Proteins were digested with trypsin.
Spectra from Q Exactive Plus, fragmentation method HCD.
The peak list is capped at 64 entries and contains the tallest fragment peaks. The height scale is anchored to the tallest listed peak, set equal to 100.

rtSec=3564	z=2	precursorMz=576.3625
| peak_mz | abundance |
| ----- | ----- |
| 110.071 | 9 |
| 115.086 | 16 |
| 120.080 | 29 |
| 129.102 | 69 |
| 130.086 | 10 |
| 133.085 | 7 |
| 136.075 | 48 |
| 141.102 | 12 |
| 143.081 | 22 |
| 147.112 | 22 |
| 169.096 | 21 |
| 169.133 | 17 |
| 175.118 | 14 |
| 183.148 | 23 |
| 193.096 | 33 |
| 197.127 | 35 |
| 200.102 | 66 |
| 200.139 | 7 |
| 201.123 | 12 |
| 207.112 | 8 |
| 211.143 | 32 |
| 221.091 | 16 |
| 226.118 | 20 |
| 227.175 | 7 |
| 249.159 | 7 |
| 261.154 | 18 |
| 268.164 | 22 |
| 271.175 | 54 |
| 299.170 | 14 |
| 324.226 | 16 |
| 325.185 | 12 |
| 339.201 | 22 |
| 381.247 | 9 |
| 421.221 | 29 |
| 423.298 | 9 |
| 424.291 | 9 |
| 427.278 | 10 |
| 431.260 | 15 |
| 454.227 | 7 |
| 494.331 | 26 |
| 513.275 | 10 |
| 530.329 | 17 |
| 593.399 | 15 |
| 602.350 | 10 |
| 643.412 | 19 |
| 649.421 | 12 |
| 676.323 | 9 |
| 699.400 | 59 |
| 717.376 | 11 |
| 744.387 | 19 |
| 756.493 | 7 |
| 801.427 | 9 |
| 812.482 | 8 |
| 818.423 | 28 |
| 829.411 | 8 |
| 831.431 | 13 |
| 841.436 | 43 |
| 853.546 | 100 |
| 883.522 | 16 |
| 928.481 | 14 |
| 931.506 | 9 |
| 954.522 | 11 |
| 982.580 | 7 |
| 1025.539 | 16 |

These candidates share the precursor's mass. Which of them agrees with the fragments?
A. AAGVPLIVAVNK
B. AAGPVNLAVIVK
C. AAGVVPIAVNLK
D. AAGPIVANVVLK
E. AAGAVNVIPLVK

A (AAGVPLIVAVNK).

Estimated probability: 0.99
Assignments: 115.086 [a2], 129.102 [y1-H2O], 130.086 [y1-NH3], 143.081 [b2], 147.112 [y1], 200.102 [b3], 261.154 [y2], 271.175 [a4], 299.170 [b4], 324.226 [PLI internal], 325.185 [AGVP internal], 427.278 [y8++], 431.260 [y4], 494.331 [PLIVA internal], 530.329 [y5], 593.399 [PLIVAV internal], 643.412 [y6], 756.493 [y7], 853.546 [y8]